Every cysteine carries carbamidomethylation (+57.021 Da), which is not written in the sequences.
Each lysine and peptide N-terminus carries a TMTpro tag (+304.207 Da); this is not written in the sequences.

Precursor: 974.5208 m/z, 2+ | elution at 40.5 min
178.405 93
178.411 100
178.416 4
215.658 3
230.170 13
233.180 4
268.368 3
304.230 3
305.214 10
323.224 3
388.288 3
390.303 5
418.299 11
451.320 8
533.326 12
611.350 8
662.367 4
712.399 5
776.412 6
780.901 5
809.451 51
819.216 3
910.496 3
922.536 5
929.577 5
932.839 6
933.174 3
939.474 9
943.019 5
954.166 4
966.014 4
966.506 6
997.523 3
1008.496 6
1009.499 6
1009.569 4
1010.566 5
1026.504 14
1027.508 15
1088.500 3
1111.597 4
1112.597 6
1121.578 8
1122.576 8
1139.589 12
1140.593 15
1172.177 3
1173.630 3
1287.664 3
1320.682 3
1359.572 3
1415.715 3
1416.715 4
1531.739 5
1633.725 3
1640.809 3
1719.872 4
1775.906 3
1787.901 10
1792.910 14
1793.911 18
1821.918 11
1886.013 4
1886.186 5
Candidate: IDENYSLPTCK
ID confidence: firm
Modified residues: only the fixed ones | Elemental formula: C73[13C]14H140N16[15N]4O27S | Calculated mass: 1947.0269 Da | Precursor error: +0.1 ppm | Matched intensity: 40% | Backbone bonds with an ion: 10 of 10 | Organism: Homo sapiens | Measured neutral mass: 1947.027 Da
Annotation: intact tag at 305.214, a1 at 390.303, b1 at 418.299, y1 at 451.320, b2 at 533.326, y2 at 611.350, b3 at 662.367, y3 at 712.399, b4 at 776.412, y4 at 809.451, y5 at 922.536, b5 at 939.474, prec-NH3²⁺ at 966.014, b6-H2O at 1008.496, b6-H2O isotope at 1009.499, y6 at 1009.569, y6 isotope at 1010.566, b6 at 1026.504, b6 isotope at 1027.508, a7 at 1111.597, a7 isotope at 1112.597, b7-H2O at 1121.578, b7-H2O isotope at 1122.576, b7 at 1139.589, b7 isotope at 1140.593, y9 at 1415.715, y9 isotope at 1416.715

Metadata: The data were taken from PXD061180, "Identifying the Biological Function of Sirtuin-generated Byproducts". In terms of species, the sample is from Homo sapiens. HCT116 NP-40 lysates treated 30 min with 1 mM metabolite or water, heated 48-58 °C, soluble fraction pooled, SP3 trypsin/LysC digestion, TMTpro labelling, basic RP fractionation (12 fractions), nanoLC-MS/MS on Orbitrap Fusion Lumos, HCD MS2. Sample conditions: strain: HCT116; material: cell lysate; extract: soluble fraction after 48-58 °C heat gradient; multiplexed treatments: water control, O-acetyl-ADP-ribose, ADP-ribose, nicotinamide, NAD, AMP (1 mM each). Protease for the digest: trypsin. How were the spectra acquired? On Orbitrap Fusion Lumos, using HCD.